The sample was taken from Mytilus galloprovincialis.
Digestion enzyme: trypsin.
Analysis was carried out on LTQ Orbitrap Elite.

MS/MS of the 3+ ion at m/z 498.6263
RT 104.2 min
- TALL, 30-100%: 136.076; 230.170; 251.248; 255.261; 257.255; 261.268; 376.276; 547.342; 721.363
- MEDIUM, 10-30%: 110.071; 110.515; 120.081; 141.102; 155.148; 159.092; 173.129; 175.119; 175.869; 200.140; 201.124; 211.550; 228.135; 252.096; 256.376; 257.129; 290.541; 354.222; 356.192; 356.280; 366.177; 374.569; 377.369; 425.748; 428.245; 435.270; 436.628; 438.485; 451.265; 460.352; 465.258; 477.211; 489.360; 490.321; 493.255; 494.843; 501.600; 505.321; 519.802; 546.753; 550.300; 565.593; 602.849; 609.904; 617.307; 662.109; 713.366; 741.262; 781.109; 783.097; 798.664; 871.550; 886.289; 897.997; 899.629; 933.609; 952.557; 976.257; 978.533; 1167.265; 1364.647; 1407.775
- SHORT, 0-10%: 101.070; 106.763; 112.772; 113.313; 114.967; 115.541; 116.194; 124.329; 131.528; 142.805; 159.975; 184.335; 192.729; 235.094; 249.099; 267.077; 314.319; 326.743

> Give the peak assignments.
- y1 +K[TMT6plex], 376.28
- y2 +N, 490.32
- y3 +G, 547.34
- b2 +NL, 228.14
- b3 +Q, 356.19
- b4 +H, 493.26
- b6 +LD, 721.36
- b8-H2O++, 465.26
- a2, 200.14
- internal HLD, 366.18
- imm. Q, 101.07
- imm. H, 110.07
- intact tag, 230.17

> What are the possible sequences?
NLQHLDLLGNK[TMT6plex], probability 99%

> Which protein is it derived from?
Leucine-rich repeat-containing protein 59 (MGAL_10B014309, A0A8B6ELV7), residues 81 to 91.

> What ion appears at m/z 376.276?
The ion y1 gives the peak at m/z 376.276; it corresponds to the last residue (K), charge 1+.

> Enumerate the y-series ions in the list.
y1, y2 and y3.